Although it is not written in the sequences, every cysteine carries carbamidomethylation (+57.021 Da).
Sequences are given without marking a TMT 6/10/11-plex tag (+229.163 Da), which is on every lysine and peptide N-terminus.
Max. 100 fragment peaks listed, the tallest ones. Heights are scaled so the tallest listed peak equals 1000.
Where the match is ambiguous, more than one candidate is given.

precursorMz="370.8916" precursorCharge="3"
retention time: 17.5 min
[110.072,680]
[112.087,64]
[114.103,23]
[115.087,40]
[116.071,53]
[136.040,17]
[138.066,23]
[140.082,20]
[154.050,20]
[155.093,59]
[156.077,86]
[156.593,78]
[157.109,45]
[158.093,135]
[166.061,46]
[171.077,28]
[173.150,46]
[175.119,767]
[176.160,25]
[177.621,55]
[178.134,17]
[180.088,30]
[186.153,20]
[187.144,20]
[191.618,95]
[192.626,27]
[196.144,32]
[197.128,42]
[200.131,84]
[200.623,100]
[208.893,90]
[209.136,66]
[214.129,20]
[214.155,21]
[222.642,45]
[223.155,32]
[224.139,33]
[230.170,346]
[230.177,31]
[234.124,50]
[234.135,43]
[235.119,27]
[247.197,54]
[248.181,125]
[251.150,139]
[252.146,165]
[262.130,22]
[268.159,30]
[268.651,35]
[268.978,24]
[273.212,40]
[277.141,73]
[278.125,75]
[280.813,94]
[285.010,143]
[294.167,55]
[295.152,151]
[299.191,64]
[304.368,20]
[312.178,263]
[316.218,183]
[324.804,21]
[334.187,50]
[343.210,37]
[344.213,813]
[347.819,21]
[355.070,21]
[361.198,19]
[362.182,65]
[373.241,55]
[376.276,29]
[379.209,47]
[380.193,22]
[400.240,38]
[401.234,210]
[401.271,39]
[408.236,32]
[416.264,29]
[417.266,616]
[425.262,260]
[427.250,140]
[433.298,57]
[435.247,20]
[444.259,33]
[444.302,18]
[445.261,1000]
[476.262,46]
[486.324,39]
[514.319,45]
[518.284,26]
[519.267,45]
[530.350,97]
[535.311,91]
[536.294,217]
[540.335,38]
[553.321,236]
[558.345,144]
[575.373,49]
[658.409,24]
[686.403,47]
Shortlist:
* NTLQLHR	99%
PTMs: only the fixed ones | Elemental formula: C45[13C]4H84N15[15N]O13 | Error: +1.9 ppm | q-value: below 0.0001 | Protein: Large ribosomal subunit protein eL15 (RPL15, P61313) | Location: 196-202 | Organism: Homo sapiens | Observed mass: 1109.653 Da | Order taken from the database: none
Peak annotations: 175.119 = y1+, 312.178 = y2+, 156.593 = y2++, 425.262 = y3+, 553.321 = y4+, 344.213 = b1+, 445.261 = b2+, 558.345 = b3+, 686.403 = b4+, 157.109 = y1-H2O+, 158.093 = y1-NH3+, 294.167 = y2-H2O+, 295.152 = y2-NH3+, 408.236 = y3-NH3+, 535.311 = y4-H2O+, 536.294 = y4-NH3+, 268.651 = y4-NH3++, 427.250 = b2-H2O+, 540.335 = b3-H2O+, 316.218 = a1+, 417.266 = a2+, 530.350 = a3+, 658.409 = a4+, 223.155 = LH-CO internal, 251.150 = LH internal, 379.209 = QLH internal, 110.072 = imm H, 112.087 = imm R-NH3, 230.170 = cleaved tag

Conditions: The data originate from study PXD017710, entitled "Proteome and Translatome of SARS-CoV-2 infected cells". Sample from Homo sapiens. Sample conditions: run type: fraction series; material: cells; fraction: 6. The proteins had been digested by trypsin. MS2 spectra: HCD, acquired on Q Exactive HF.